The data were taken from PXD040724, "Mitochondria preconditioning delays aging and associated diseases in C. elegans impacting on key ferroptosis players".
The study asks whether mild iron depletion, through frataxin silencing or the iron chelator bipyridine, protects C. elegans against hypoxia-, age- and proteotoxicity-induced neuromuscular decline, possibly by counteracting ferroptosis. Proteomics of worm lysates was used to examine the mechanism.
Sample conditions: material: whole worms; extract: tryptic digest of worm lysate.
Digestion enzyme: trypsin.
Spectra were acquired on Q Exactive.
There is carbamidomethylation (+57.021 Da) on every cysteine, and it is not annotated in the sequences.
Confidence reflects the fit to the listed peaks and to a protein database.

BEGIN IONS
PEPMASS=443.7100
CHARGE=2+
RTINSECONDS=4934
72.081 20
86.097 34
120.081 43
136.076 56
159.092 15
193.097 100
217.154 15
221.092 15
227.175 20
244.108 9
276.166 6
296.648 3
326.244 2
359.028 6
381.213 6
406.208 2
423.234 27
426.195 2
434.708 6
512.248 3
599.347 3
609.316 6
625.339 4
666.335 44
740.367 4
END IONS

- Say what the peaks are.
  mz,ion
276.166,y2
423.234,y3
609.316,y4
666.335,y5
221.092,b2
406.208,y3-NH3
296.648,y4-NH3 2+
193.097,a2
434.708,precursor-H2O 2+
244.108,int(GW)
120.081,imm(F)
136.076,imm(Y)
159.092,imm(W)

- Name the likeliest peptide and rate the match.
  1. GYGWFTR | good, 90%

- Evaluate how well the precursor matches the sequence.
  The calculated m/z comes out at 443.7139, for an error of -8.9 ppm.

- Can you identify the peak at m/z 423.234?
  Peak m/z 423.234 -> y3: the last 3 residues (FTR), charge 1+.

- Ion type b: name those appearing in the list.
  b2.

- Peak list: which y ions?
  y2, y3, y4 and y5.